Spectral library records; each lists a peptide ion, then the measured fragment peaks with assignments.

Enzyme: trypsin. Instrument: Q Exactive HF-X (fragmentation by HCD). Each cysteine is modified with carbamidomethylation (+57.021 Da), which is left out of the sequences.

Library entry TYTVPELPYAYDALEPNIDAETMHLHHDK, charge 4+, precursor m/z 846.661
{129.104, 18} <y1-H2O>
{136.078, 48} <Y immonium>
{147.115, 20} <y1>
{159.094, 22}
{199.183, 16}
{212.106, 15}
{217.140, 16}
{227.106, 40}
{227.178, 24}
{237.127, 50} <a2>
{243.137, 11}
{245.136, 10}
{265.122, 31} <b2>
{289.137, 13}
{306.164, 37}
{332.165, 15} <int(PYA)>
{334.159, 34}
{340.191, 31} <int(PEL)>
{341.228, 16}
{342.208, 13}
{343.165, 17} <int(NID)>
{348.160, 51} <b3-H2O>
{350.138, 15} <int(AYD)>
{366.171, 29} <b3>
{399.204, 13} <y3>
{433.228, 13}
{447.231, 35} <b4-H2O>
{465.239, 11} <b4>
{474.206, 16}
{507.261, 12}
{536.265, 14} <y4>
{553.267, 12} <y14+++>
{587.293, 23}
{588.289, 15}
{610.257, 17} <int(PYAYD)>
{620.354, 10}
{734.371, 13}
{750.373, 17}
{786.411, 21} <y6>
{821.409, 36}
{829.401, 100} <y14++>
{848.420, 77}
{884.921, 18} <y15-H2O++>
{893.926, 15} <y15++>
{934.490, 11}
{949.441, 13}
{950.464, 19} <y16++>
{985.986, 12} <y17++>
{1016.516, 13}
{1017.018, 43}
{1017.518, 59}
{1018.508, 16} <y8>
{1021.513, 11}
{1043.503, 19} <y18++>
{1052.535, 21}
{1054.603, 35}
{1102.071, 21}
{1102.574, 33}
{1125.525, 14}
{1175.569, 11}
{1176.104, 11}
{1196.567, 12}
{1290.610, 12} <y22++>
{1333.629, 11}
Chance of being right: 99%